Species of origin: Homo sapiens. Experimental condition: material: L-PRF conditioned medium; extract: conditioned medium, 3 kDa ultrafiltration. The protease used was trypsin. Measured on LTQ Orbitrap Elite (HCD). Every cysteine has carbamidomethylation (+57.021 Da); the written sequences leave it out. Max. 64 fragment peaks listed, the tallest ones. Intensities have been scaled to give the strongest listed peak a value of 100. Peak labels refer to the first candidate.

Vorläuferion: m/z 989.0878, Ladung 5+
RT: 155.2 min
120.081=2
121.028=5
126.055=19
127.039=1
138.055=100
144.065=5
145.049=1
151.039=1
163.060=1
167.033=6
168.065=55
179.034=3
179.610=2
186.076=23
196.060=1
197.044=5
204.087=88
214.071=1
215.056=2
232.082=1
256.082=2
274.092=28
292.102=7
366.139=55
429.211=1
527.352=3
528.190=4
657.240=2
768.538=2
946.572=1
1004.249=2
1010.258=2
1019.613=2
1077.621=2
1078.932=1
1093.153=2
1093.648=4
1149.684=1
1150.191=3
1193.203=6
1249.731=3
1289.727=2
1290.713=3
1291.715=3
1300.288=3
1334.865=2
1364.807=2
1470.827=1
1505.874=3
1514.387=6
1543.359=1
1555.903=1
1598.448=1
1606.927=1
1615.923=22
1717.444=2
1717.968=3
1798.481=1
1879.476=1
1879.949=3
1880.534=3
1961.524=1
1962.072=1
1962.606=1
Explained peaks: 527.352 = y5, 768.538 = y7 +LK, 1334.865 = y12, 1019.613 = y18++, 1093.153 = y19++ +F, 1149.684 = y20++ +L, 1193.203 = y21++ +S, 1249.731 = y22++ +L, 1300.288 = y23++ +T, 429.211 = b4, 1290.713 = b23-H2O++, 138.055 = oxonium HexNAc fragment, 144.065 = oxonium HexNAc fragment, 168.065 = oxonium HexNAc-2H2O, 186.076 = oxonium HexNAc-H2O, 204.087 = oxonium HexNAc, 274.092 = oxonium NeuAc-H2O, 292.102 = oxonium NeuAc, 366.139 = oxonium HexHexNAc, 528.190 = oxonium Hex2HexNAc, 657.240 = oxonium HexHexNAcNeuAc, 1077.621 = Y1+++, 1514.387 = Y0++, 1615.923 = Y1++, 1717.444 = Y2++, 1798.481 = Y3++, 1879.476 = Y4++, 120.081 = immonium F, 1093.648 = y19++ isotope, 1150.191 = y20++ isotope
Proposed sequence: VSN[Glycan:HexNAc4Hex5NeuAc1]QTLSLFFTVLQDVPVRDLKPAIVK [90%]
PTMs: an N-glycan of composition HexNAc4Hex5NeuAc1 on N3
Mass error: +1.8 ppm
Bonds covered: 9 of 26
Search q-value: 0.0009
Residues the ladder does not order: V1-Q4, F10-D15, V16-D20, L21-K22, P23-K27